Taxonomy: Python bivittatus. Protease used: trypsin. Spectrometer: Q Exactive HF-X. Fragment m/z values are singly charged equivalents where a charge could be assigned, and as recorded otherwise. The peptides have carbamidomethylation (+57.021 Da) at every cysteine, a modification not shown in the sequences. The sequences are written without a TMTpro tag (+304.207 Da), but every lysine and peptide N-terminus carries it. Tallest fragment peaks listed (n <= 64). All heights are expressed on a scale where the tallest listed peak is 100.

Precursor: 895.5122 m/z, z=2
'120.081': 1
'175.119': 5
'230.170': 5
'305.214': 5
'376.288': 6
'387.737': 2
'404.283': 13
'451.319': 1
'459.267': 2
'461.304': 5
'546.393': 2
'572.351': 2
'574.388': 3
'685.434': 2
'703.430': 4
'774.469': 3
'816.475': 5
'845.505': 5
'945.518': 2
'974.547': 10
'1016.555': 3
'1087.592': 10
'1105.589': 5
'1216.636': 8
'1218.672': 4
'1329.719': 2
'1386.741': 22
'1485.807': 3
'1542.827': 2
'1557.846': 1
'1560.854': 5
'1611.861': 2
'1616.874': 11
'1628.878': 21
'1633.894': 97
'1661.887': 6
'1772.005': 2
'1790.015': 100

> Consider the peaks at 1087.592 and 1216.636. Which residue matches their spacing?
The spacing comes out at 129.044. That corresponds to glutamate (E), residue mass 129.043.

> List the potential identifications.
- VGIEAAEMLLGNLR: firm

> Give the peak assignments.
175.119  y(1)
305.214  cleaved tag
376.288  a(1)
404.283  b(1)
459.267  y(4)
461.304  b(2)
546.393  a(3)
572.351  y(5)
574.388  b(3)
685.434  y(6)
703.430  b(4)
774.469  b(5)
816.475  y(7)
845.505  b(6)
945.518  y(8)
974.547  b(7)
1016.555  y(9)
1087.592  y(10)
1105.589  b(8)
1216.636  y(11)
1218.672  b(9)
1329.719  y(12)
1386.741  y(13)
1790.015  precursor

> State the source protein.
RNA 3'-terminal phosphate cyclase (RTCA, A0A9F2KTB3), residues 268 to 281.

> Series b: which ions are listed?
b1, b2, b3, b4, b5, b6, b7, b8 and b9.

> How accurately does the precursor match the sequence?
Calculated m/z 895.5119 implies an error of +0.3 ppm.